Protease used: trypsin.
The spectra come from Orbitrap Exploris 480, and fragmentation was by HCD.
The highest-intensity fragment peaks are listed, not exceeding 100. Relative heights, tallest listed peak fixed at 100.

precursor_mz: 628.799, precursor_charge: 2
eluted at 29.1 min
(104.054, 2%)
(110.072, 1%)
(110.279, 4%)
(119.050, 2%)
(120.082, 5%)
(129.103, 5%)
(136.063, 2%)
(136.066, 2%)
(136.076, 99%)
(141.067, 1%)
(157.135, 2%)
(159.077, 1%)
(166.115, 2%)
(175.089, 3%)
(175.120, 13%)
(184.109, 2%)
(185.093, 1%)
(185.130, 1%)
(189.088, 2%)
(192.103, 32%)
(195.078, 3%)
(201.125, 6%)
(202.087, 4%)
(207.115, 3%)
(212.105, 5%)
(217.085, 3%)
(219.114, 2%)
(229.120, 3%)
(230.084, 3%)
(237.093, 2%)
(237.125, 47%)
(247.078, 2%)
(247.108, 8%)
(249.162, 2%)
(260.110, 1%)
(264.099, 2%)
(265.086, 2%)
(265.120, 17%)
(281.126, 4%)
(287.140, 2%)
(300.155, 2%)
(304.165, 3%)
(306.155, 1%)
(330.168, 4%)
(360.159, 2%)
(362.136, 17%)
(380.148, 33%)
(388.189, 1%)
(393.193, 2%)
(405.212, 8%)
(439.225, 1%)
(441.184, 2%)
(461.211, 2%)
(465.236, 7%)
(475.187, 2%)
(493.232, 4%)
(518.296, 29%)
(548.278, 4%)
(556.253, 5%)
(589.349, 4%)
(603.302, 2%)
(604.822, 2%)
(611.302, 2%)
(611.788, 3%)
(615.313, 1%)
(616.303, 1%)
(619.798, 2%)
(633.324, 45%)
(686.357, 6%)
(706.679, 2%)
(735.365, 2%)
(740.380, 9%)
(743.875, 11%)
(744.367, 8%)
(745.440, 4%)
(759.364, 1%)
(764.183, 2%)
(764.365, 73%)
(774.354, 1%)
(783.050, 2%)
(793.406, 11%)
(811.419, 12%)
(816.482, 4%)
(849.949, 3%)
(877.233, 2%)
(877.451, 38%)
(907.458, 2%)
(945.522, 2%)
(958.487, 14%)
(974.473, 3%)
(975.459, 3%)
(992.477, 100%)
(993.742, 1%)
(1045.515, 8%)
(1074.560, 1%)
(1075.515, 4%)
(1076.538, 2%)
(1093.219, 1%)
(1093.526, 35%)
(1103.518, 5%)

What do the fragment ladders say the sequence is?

The precursor's neutral mass is 1255.583 Da, given m/z 628.799 and charge 2+.

The y ladder begins at 19.018 (water plus a proton) and is read from the C-terminus:
y1 175.120: +156.102 = R
y2 304.165: +129.045 = E
y3 405.212: +101.047 = T
y4 518.296: +113.084 = L/I
y5 633.324: +115.028 = D
y6 764.365: +131.041 = M
y7 877.451: +113.086 = L/I
y8 992.477: +115.026 = D
y9 1093.526: +101.049 = T
The gap from the last y ion to the whole peptide (MH+) is 163.06, which corresponds to Y

In the b series, reading runs from the N-terminus and begins at a proton (1.007):
b2 265.120: +264.113 = possibly T + Y (order not shown)
b3 380.148: +115.028 = D
b4 493.232: +113.084 = L/I

It matches YTDLMDLTER, which is 1255.575 Da by calculation. The mass differences alone cannot distinguish L from I.

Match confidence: 0.99
Annotation:
  104.05 imm(M)
  136.08 imm(Y)
  175.12 y1
  189.09 internal-TD-CO
  201.13 internal-DL-CO
  217.09 internal-TD
  229.12 internal-DL
  237.13 a2
  247.08 internal-MD
  247.11 b2-H2O
  265.12 b2
  287.14 y2-NH3
  304.17 y2
  330.17 internal-TDL
  360.16 internal-DLM
  362.14 b3-H2O
  380.15 b3
  388.19 y3-NH3
  405.21 y3
  439.23 y7++
  461.21 internal-TDLM
  465.24 a4
  475.19 internal-DLMD
  493.23 b4
  518.30 y4
  615.31 y5-H2O
  616.30 y5-NH3
  619.80 prec-H2O++
  633.32 y5
  764.37 y6
  877.45 y7
  974.47 y8-H2O
  975.46 y8-NH3
  992.48 y8
  1075.52 y9-H2O
  1093.53 y9